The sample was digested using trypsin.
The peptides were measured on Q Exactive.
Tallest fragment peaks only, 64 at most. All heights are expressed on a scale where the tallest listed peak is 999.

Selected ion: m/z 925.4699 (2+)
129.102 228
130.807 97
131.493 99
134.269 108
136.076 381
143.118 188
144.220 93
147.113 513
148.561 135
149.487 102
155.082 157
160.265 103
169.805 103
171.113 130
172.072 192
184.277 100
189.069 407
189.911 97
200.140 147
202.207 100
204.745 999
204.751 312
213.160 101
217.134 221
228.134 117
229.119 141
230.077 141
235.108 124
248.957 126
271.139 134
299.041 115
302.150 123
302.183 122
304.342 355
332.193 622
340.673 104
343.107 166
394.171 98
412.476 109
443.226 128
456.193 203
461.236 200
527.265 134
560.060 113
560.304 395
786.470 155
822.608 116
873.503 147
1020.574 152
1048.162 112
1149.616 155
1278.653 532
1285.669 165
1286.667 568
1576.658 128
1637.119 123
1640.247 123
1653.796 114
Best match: MGIGNVEEFSLLVEGQK [99%]
Molecular formula: C81H132N20O27S
Calculated mass: 1848.9292 Da
Explained intensity: 37%
Precursor neutral mass: 1848.925 Da
Order not fixed by the main ion series: M1-G2, G4-V6, G15-Q16
Annotation: y1 147.113; y3 332.193; y4 461.236; y5 560.304; y7 786.470; y8 873.503; y9 1020.574; y10 1149.616; y11 1278.653; b2 189.069; b3 302.150; y1-H2O 129.102; y4-H2O 443.226; b5-NH3 456.193; GIG internal 228.134; GNV internal 271.139